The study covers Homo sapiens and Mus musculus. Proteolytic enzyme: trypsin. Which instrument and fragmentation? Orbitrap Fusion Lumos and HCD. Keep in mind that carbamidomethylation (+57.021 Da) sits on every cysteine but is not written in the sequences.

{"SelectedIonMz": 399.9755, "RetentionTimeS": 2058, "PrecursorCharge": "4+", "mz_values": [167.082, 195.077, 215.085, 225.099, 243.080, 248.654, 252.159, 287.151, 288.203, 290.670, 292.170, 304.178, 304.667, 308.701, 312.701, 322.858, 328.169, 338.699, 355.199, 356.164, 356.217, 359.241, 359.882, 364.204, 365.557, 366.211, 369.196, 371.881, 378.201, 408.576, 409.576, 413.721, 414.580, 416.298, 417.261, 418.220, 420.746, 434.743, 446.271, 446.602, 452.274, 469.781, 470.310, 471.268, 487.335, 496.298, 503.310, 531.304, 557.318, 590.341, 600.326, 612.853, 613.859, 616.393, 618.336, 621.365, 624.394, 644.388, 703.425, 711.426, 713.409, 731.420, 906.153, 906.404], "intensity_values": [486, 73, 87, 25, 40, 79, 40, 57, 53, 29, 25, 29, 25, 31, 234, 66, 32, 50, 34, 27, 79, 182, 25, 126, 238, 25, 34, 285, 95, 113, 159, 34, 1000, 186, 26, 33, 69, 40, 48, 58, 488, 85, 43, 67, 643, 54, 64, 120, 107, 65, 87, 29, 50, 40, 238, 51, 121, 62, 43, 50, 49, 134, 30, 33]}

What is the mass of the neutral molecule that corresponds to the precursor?
Subtract 1.00728 from the m/z and multiply the result by 4: 1595.873 Da.

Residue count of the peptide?
14 residues in total.

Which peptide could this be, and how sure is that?
#1 [-17.0265]-QMIFRGGLSHALRK - 99%

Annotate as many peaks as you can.
416.298 is y3 | 487.335 is y4 | 624.394 is y5 | 312.701 is y5^2 | 711.426 is y6 | 356.217 is y6^2 | 469.781 is y9^2 | 365.557 is y10^3 | 621.365 is y11^2 | 414.580 is y11^3 | 452.274 is y12^3 | 243.080 is b2 | 356.164 is b3 | 470.310 is y4-17 | 612.853 is y11-17^2 | 215.085 is a2 | 328.169 is a3 | 225.099 is internal SH | 304.178 is internal FR | 417.261 is internal IFR | 418.220 is internal FRGG

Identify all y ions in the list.
y3, y4, y5, y6, y9, y10, y11 and y12.

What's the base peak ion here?
m/z 414.580 is y11^3: the last 11 residues (FRGGLSHALRK), charge 3+.